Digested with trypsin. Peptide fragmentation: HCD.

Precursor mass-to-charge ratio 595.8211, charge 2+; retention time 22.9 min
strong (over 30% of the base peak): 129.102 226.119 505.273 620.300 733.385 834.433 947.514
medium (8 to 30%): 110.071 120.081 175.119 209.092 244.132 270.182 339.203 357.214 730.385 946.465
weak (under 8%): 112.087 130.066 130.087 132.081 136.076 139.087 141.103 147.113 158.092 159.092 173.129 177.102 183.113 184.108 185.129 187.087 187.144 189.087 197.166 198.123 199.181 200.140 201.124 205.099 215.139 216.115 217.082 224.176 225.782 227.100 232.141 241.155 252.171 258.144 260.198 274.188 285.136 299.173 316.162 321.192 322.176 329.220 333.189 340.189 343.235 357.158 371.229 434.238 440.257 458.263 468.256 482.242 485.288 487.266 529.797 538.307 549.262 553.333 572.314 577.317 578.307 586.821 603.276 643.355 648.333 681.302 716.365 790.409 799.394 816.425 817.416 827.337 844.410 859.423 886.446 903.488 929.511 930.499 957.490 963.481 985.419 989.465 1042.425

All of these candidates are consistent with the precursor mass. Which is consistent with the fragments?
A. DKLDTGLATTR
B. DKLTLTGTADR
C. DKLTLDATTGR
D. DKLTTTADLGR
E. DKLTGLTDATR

C, which is DKLTLDATTGR.

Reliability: 99%
Marked peaks: [(112.087, "R-NH3 immonium"), (158.092, "y1-NH3"), (175.119, "y1"), (187.144, "internal-LT-CO"), (215.139, "internal-LT"), (226.119, "b2-H2O"), (227.100, "b2-NH3"), (232.141, "y2"), (244.132, "b2"), (316.162, "y3-NH3"), (329.220, "a3"), (333.189, "y3"), (339.203, "b3-H2O"), (340.189, "b3-NH3"), (343.235, "internal-KLT"), (357.214, "b3"), (434.238, "y4"), (440.257, "b4-H2O"), (458.263, "b4"), (487.266, "y5-H2O"), (505.273, "y5"), (529.797, "y10-NH3²⁺"), (538.307, "y10²⁺"), (553.333, "b5-H2O"), (586.821, "precursor-H2O²⁺"), (603.276, "y6-NH3"), (620.300, "y6"), (716.365, "y7-NH3"), (733.385, "y7"), (816.425, "y8-H2O"), (817.416, "y8-NH3"), (834.433, "y8"), (929.511, "y9-H2O"), (930.499, "y9-NH3"), (947.514, "y9")]
Probably co-isolated: GWSESASPNVR (2+, m/z 595.28): y2 274.188, y5 572.314, y6 643.355, y7 730.385, y8 859.423, y9 946.465